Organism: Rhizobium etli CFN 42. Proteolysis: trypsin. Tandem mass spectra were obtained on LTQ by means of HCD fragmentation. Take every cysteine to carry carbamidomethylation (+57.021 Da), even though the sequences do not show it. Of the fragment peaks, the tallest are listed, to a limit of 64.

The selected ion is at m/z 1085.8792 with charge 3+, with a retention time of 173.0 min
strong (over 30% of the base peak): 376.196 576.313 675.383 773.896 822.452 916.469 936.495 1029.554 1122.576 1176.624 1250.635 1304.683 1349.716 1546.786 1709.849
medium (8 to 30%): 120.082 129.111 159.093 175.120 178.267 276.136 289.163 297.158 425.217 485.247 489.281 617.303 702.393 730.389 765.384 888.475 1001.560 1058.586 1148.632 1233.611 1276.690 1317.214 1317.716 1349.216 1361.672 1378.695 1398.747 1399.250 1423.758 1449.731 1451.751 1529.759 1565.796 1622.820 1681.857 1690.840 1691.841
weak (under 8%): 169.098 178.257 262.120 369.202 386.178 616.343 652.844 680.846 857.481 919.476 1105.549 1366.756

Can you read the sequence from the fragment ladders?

The precursor has m/z 1085.8792 and charge 3+, which gives a neutral mass of 3254.616 Da.

The y-ion series, read from the C-terminus, with a start of 19.018 (water plus a proton):
y1 175.120: +156.102 = R
y2 289.163: +114.043 = N
y3 376.196: +87.033 = S
y4 489.281: +113.085 = L/I
y5 576.313: +87.032 = S
y6 675.383: +99.070 = V
y7 822.452: +147.069 = F
y8 936.495: +114.043 = N
y9 1122.576: +186.081 = W
y10 1250.635: +128.059 = Q
y11 1378.695: +128.060 = Q
y12 1449.731: +71.036 = A
y13 1546.786: +97.055 = P
y15 1690.840: +144.054 = tentatively G + S, order unknown
From the final y ion to the full peptide (MH+): 1564.78 = a gap (residues unknown)

Reading from the N-terminal end, the b series starts at a proton (1.007):
b? 617.303: +616.296 = a gap (residues unknown)
b? 730.389: +113.086 = L/I
b? 916.469: +186.080 = W
b? 1029.554: +113.085 = L/I
b? 1176.624: +147.070 = F
b? 1304.683: +128.059 = Q
b? 1451.751: +147.068 = F
b? 1565.796: +114.045 = N
b? 1622.820: +57.024 = G
b? 1709.849: +87.029 = S

These singly charged ions give only part of the sequence: <616.296>LWLFQFNGSPAQQWNFVSLSNR. Mass does not tell L from I, so L stands for either.

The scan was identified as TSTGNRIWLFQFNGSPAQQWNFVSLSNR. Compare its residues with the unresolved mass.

TSTGNR accounts for the 616.296 gap (calc. 616.293).
The whole peptide comes to 3254.601 Da, against 3254.616 measured.

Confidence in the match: 99%
Peak assignments: 175.12 -> y1, 289.16 -> y2, 376.20 -> y3, 489.28 -> y4, 576.31 -> y5, 675.38 -> y6, 822.45 -> y7, 936.50 -> y8, 1122.58 -> y9, 1250.64 -> y10, 1378.70 -> y11, 1449.73 -> y12, 1546.79 -> y13, 773.90 -> y13(2+), 1690.84 -> y15, 617.30 -> b6, 730.39 -> b7, 916.47 -> b8, 1029.55 -> b9, 1176.62 -> b10, 1304.68 -> b11, 652.84 -> b11(2+), 1451.75 -> b12, 1565.80 -> b13, 1622.82 -> b14, 1709.85 -> b15, 919.48 -> y8-NH3, 1105.55 -> y9-NH3, 1233.61 -> y10-NH3, 1361.67 -> y11-NH3, 680.85 -> y11-H2O(2+), 1529.76 -> y13-NH3, 765.38 -> y13-NH3(2+), 1691.84 -> b15-H2O, 702.39 -> a7, 888.48 -> a8, 1001.56 -> a9, 1148.63 -> a10, 1276.69 -> a11, 1423.76 -> a12, 1681.86 -> a15, 169.10 -> int PA, 262.12 -> int FN, 276.14 -> int FQ, 297.16 -> int PAQ, 425.22 -> int PAQQ, 120.08 -> imm. F, 159.09 -> imm. W